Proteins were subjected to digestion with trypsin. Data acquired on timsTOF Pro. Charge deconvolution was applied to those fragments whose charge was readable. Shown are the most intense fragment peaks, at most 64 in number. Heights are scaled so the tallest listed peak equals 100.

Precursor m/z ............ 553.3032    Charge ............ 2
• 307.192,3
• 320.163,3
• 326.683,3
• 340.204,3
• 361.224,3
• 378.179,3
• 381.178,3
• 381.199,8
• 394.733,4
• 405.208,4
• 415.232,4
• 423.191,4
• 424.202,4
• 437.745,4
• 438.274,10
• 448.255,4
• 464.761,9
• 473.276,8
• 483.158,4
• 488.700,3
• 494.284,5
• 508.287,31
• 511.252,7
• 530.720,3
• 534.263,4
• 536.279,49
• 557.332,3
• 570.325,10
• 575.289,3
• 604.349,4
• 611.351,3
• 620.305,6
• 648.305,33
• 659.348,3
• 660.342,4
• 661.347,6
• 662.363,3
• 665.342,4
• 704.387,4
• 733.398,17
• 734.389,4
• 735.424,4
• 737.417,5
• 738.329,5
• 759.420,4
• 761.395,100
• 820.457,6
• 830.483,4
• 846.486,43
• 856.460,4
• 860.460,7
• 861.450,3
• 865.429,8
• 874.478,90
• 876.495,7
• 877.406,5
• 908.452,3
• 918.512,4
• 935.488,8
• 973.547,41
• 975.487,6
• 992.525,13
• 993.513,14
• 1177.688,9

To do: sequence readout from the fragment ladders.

The precursor sits at m/z 553.3032 with charge 2+, so the neutral mass is 1104.592 Da.

Here is the y series, read from the C-terminus and starting from water plus a proton (19.018):
y(n) 473.276: +454.258 = residues not identified by this step
y(n) 570.325: +97.049 = P
y(n) 820.457: +250.132 = a gap, perhaps H + L/I
y(n) 935.488: +115.031 = D
y(n) 992.525: +57.037 = G
Mass difference, last y ion to MH+: 113.07 = L/I

b ladder, starting at 1.007 for a proton, read from the N-terminus:
b(n) 536.279: +535.272 = residues not identified by this step
b(n) 761.395: +225.116 = a gap, perhaps P + Q
b(n) 874.478: +113.083 = L/I
b(n) 973.547: +99.069 = V
The last b ion falls 114.04 short of MH+ minus water, which corresponds to N

Given the precursor mass, the b ion at 761.395 and the y ion at 473.276 break bonds that are 128.06 apart: Q

These singly charged ions give only part of the sequence: LGD[gap 250.132]PQLVN. L stands for leucine or isoleucine, which have the same mass.

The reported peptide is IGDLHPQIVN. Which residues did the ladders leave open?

250.132: LH, 250.143 by calculation
Total: 1104.593 Da calculated, 1104.592 Da from the precursor.

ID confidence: firm, 99%
Matched peaks: b_7++ = 381.199 | b_8++ = 437.745 | PQIV internal = 438.274 | y_4+ = 473.276 | a_5+ = 508.287 | b_5+ = 536.279 | y_5+ = 570.325 | a_7+ = 733.398 | b_7+ = 761.395 | y_7+ = 820.457 | a_8+ = 846.486 | b_8-H2O+ = 856.460 | b_8+ = 874.478 | y_8+ = 935.488 | b_9+ = 973.547 | y_9-NH3+ = 975.487 | y_9+ = 992.525